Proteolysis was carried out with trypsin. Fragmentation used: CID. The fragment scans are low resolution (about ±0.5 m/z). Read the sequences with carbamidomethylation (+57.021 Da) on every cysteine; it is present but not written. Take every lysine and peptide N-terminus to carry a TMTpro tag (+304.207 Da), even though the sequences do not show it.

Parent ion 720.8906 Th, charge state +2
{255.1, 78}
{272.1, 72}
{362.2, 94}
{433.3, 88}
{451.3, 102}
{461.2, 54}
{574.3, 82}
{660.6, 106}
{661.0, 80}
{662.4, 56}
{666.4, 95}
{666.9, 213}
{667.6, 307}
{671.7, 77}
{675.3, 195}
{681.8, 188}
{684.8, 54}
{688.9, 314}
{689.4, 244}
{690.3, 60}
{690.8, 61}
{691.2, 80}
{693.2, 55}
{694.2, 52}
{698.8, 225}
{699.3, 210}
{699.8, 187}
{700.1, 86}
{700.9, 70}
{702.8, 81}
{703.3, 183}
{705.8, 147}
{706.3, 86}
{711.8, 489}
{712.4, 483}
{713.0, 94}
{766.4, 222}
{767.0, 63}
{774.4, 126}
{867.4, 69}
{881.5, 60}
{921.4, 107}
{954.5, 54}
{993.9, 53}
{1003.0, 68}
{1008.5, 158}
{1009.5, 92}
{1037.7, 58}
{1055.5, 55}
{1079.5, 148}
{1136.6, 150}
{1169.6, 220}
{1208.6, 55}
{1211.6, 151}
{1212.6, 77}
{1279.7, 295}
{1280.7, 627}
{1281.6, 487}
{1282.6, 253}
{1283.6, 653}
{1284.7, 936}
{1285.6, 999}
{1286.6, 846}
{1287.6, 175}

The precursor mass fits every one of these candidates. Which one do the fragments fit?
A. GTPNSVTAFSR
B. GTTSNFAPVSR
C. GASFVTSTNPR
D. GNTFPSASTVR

The answer is GASFVTSTNPR, option C. Matched b and y ions stand at 4 for A, 2 for B, 16 for C and 2 for D.

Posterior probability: 99%
Assigned peaks: {"y2-NH3": 255.1, "y2": 272.1, "b1": 362.2, "b2": 433.3, "y8^2": 461.2, "y5": 574.3, "y6": 675.3, "parent-H2O^2": 711.8, "b5": 766.4, "y7": 774.4, "b6": 867.4, "y8": 921.4, "b7": 954.5, "y9": 1008.5, "y9 13C": 1009.5, "b8-H2O": 1037.7, "b8": 1055.5, "y10": 1079.5, "b9": 1169.6}